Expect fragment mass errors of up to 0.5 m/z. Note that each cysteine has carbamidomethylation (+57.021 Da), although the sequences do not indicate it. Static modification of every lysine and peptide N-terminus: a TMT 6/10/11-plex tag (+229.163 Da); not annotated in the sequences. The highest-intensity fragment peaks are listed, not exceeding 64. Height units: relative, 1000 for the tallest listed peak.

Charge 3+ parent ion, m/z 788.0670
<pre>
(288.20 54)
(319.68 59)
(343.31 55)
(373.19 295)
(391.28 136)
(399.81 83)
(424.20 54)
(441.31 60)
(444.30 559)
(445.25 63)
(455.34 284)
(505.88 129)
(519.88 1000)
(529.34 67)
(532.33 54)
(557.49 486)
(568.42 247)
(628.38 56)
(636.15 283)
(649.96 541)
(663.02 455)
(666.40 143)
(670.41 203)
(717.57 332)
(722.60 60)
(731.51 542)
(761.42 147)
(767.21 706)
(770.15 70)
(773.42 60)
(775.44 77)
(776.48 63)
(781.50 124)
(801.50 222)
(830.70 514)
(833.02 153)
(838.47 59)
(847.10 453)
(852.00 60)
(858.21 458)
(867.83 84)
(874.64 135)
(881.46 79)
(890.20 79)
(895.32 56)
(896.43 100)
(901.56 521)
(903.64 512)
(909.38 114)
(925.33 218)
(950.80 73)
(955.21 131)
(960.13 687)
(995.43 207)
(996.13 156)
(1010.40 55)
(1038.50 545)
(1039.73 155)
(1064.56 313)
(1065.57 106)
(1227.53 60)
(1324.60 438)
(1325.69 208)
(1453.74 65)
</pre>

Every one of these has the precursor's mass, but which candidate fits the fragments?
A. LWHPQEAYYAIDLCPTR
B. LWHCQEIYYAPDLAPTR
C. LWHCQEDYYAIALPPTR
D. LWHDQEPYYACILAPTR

Answer: D

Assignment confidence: 99%
What each peak is: b1 at 343.31, y3 at 373.19, b4^2 at 391.28, y4 at 444.30, y4 iso1 at 445.25, b5^2 at 455.34, b6^2 at 519.88, b2 at 529.34, y5 at 557.49, b7^2 at 568.42, b8^2 at 649.96, y11^2 at 663.02, b3 at 666.40, y6 at 670.41, b9-H2O^2 at 722.60, b9^2 at 731.51, b10^2 at 767.21, b4 at 781.50, b11^2 at 847.10, a5 at 881.46, y8 at 901.56, b12^2 at 903.64, b5 at 909.38, b13^2 at 960.13, b14^2 at 995.43, y16^2 at 1010.40, b6 at 1038.50, y9 at 1064.56, y9 iso1 at 1065.57, y10 at 1227.53, y11 at 1324.60, y11 iso1 at 1325.69, y12 at 1453.74